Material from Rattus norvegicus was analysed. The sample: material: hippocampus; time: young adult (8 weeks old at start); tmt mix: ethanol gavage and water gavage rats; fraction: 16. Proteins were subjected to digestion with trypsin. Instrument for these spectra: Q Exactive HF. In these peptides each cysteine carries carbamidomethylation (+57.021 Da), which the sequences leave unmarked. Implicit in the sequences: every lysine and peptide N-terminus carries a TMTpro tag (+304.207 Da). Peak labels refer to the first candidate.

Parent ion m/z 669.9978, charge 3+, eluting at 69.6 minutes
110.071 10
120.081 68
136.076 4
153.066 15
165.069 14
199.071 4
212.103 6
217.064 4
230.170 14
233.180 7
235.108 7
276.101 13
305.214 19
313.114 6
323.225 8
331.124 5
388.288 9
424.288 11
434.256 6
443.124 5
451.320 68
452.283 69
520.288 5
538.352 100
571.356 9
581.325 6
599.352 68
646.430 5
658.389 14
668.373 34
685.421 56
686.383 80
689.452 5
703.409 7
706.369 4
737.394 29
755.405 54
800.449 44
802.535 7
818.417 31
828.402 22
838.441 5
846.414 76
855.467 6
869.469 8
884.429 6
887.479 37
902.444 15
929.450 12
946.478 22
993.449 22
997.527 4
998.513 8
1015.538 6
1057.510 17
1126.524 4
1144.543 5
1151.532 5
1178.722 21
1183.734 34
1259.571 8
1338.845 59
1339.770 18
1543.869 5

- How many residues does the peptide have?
  The peptide is 11 residues long.

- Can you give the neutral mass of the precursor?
  Take the m/z, subtract 1.00728, multiply what remains by 3, and you get 2006.972 Da.

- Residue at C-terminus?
  K, that is, lysine.

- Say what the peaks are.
  m/z 451.320: y(1)
m/z 538.352: y(2)
m/z 685.421: y(3)
m/z 800.449: y(4)
m/z 887.479: y(5)
m/z 1015.538: y(6)
m/z 452.283: b(1)
m/z 599.352: b(2)
m/z 686.383: b(3)
m/z 846.414: b(4)
m/z 993.449: b(5)
m/z 869.469: y(5)-H2O
m/z 997.527: y(6)-H2O
m/z 998.513: y(6)-NH3
m/z 668.373: b(3)-H2O
m/z 828.402: b(4)-H2O
m/z 929.450: b(5)-CH4SO
m/z 1057.510: b(6)-CH4SO
m/z 1144.543: b(7)-CH4SO
m/z 1259.571: b(8)-CH4SO
m/z 424.288: a(1)
m/z 571.356: a(2)
m/z 658.389: a(3)
m/z 818.417: a(4)
m/z 235.108: int. FS
m/z 276.101: int. M(ox)Q
m/z 313.114: int. QSD-H2O
m/z 331.124: int. QSD
m/z 120.081: Imm-F
m/z 305.214: cleaved tag

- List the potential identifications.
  {"FFSCM(ox)QSDFSK": 0.99}

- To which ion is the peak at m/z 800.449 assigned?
  The peak at m/z 800.449 comes from y(4), that is, the last 4 residues (DFSK), charge 1+.

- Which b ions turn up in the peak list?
  b1, b2, b3, b4 and b5.

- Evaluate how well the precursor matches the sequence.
  We calculate m/z 669.9982, so the error is -0.6 ppm.